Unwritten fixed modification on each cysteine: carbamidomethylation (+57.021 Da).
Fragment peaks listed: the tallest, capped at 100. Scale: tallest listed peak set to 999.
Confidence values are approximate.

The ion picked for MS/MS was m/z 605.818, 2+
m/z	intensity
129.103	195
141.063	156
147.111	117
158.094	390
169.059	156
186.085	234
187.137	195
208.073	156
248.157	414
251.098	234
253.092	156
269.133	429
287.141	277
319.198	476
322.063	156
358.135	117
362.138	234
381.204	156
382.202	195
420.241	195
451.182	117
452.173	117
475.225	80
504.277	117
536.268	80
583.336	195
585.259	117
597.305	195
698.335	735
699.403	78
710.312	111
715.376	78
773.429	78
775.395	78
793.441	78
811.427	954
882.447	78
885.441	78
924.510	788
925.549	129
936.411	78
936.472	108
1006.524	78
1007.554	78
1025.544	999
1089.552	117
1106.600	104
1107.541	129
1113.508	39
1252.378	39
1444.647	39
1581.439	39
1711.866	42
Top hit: NATLLDYTATK - 99%
Chemical formula: C53H87N13O19; Calculated mass: 1209.6241 Da; Explained intensity: 61%; Backbone bonds with an ion: 8 of 10; Residues whose order the peaks leave open: N1-A2, D6-Y7
Annotation: 129.103 [y1-H2O], 147.111 [y1], 158.094 [a2], 169.059 [b2-NH3], 186.085 [b2], 248.157 [y2], 287.141 [b3], 319.198 [y3], 382.202 [b4-H2O], 420.241 [y4], 451.182 [internal DYTA], 504.277 [y9-H2O^2], 597.305 [p-NH3^2], 698.335 [y6], 811.427 [y7], 924.510 [y8], 1007.554 [y9-H2O], 1025.544 [y9]

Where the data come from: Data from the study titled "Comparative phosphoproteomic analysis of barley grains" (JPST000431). Conditions of this sample: organism: Hordeum vulgare; material: seed embryo; extract: phosphopeptide enrichment (HAMMOC). Digestion of the proteins employed trypsin. MS/MS acquired on TripleTOF 5600.